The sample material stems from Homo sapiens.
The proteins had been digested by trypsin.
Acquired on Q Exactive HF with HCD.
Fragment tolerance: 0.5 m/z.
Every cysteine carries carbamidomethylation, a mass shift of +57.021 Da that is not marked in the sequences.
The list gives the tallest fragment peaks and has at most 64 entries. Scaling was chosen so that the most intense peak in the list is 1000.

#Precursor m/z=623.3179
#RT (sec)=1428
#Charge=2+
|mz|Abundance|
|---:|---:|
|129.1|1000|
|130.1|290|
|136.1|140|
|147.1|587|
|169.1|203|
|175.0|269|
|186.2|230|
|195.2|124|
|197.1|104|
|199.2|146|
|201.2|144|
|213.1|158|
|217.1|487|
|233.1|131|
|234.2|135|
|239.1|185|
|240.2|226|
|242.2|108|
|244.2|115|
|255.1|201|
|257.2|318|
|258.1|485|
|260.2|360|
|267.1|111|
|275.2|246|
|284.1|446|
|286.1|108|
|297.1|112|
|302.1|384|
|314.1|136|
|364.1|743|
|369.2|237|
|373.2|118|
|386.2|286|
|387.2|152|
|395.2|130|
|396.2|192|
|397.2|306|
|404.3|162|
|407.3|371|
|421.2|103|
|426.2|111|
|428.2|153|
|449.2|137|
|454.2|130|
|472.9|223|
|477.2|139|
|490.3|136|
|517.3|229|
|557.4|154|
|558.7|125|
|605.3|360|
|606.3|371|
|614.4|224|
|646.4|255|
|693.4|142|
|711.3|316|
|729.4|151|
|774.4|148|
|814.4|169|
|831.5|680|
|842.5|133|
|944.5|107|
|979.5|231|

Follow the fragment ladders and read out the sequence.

The precursor sits at m/z 623.3179 with charge 2+, so the neutral mass is 1244.621 Da.

y series from the C-terminal end, starting value H2O + H+ (19.018):
y1 147.1: +128.1 = K/Q
y2 275.2: +128.1 = K/Q
y3 404.3: +129.1 = E
y4 517.3: +113.0 = L/I
y5 646.4: +129.1 = E
y6 774.4: +128.0 = K/Q
y7 831.5: +57.1 = G
y8 944.5: +113.0 = L/I
Final y -> MH+: 301.1 = a gap consistent with D + W

b-ion series, N-terminus onward, starting at 1.007 (a proton):
b(n) 302.1: +301.1 = a gap consistent with D + W
b(n) 729.4: +427.3 = unidentified residues
b(n) 842.5: +113.1 = L/I
The last b ion falls 385.1 short of MH+ minus water, which corresponds to unidentified residues

Combined: <301.1>LG(K/Q)ELE(K/Q)(K/Q). These steps give only the mass of each gap. I and L are not distinguished.

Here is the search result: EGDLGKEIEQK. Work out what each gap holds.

301.1 Da is EGD, whose residues add up to 301.091.
Whole peptide: calculated 1244.625 Da, measured 1244.621.

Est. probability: 99%
Ion assignments: y(1)-H2O (129.1), y(7) (831.5), y(1) (147.1), y(2)-NH3 (258.1), b(3)-H2O (284.1), b(3) (302.1), y(2)-H2O (257.2), b(7)-H2O (711.3), b(4)-H2O (397.2), y(3)-H2O (386.2), y(5) (646.4), y(2) (275.2), y(4) (517.3), precursor-H2O^2+ (614.4), y(8)^2+ (472.9), b(2)-H2O (169.1), y(3) (404.3), b(7) (729.4), y(6) (774.4), b(8) (842.5), b(5)-H2O (454.2), y(8) (944.5)